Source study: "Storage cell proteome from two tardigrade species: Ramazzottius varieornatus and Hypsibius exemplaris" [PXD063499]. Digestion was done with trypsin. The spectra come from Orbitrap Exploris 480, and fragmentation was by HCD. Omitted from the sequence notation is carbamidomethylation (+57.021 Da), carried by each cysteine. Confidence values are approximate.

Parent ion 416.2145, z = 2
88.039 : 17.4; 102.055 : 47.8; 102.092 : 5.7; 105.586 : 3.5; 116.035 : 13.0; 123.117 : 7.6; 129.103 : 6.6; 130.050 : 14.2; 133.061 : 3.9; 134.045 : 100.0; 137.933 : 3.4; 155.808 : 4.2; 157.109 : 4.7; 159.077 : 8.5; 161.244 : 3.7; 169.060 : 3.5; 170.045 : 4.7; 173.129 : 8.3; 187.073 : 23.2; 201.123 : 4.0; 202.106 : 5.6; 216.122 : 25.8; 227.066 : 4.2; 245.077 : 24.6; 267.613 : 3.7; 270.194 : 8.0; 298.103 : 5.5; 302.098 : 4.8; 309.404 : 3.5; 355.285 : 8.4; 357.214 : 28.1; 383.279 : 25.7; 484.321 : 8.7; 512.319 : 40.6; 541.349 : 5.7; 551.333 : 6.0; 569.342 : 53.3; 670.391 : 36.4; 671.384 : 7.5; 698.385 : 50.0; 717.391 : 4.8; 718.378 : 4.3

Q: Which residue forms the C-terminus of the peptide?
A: Aspartate, i.e. D.

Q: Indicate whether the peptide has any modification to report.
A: Nope.

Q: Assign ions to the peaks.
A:
134.045	y1 +D
270.194	b2 +RL
383.279	b3 +L
512.319	b4 +E
569.342	b5 +G
698.385	b6 +E
116.035	y1-H2O
245.077	y2-H2O
302.098	y3-H2O
551.333	b5-H2O
355.285	a3
541.349	a5
670.391	a6
159.077	internal EG-CO
169.060	internal EG-H2O
187.073	internal EG
88.039	imm(D)
102.055	imm(E)

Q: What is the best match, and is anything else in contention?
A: RLLEGED
Confidence in the match: very high
Alternative assignments: none

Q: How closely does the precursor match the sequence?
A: The calculated m/z is 416.2140, so the error is +1.3 ppm.

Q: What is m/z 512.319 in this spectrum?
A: The peak at m/z 512.319 is assigned to b4, which represents the first 4 residues (RLLE), charge 1+.